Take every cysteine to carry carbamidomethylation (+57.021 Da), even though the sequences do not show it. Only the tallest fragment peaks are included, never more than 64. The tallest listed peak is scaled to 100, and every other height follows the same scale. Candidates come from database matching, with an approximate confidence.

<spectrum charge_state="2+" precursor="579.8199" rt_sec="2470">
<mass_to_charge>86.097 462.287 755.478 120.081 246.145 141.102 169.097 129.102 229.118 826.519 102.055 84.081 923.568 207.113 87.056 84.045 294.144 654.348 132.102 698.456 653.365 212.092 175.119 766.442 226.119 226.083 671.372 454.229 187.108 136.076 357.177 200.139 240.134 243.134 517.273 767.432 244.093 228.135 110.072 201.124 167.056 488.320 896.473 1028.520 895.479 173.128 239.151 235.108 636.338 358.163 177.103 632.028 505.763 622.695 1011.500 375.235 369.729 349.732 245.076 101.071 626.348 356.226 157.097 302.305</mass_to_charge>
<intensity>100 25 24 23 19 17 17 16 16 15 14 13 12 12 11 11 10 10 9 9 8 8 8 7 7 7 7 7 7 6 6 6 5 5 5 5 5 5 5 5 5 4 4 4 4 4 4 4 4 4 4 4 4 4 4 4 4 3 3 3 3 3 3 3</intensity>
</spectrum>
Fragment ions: 132.102 (y(1)), 246.145 (y(2)), 356.226 (b(3)), 671.372 (b(6)), 228.135 (y(2)-H2O), 229.118 (y(2)-NH3), 357.177 (y(3)-H2O), 358.163 (y(3)-NH3), 239.151 (b(2)-H2O), 240.134 (b(2)-NH3), 454.229 (b(4)-NH3), 653.365 (b(6)-H2O), 654.348 (b(6)-NH3), 766.442 (b(7)-H2O), 767.432 (b(7)-NH3), 895.479 (b(8)-H2O), 896.473 (b(8)-NH3), 505.763 (b(9)-NH3^2), 101.071 (a(1)), 84.045 (Imm-E-H2O), 84.081 (Imm-K-NH3), 86.097 (Imm-L/I), 87.056 (Imm-N), 102.055 (Imm-E)
Likeliest peptide: QKVDSLLENL, 0.90
Mods: none
Formula: C50H87N13O18
Monoisotopic mass: 1157.6292 Da
Bond coverage: 4 of 9
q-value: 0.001
Precursor neutral mass: 1157.625 Da
Cleavage: one end was not made by the enzyme
Order not fixed by the main ion series: Q1-V3, D4-L6, L7-E8

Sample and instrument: The biological source of the sample is Homo sapiens. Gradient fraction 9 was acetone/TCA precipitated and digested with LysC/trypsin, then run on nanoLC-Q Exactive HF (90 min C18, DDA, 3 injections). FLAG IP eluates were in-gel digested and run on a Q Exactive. Peptides were produced with trypsin as the protease.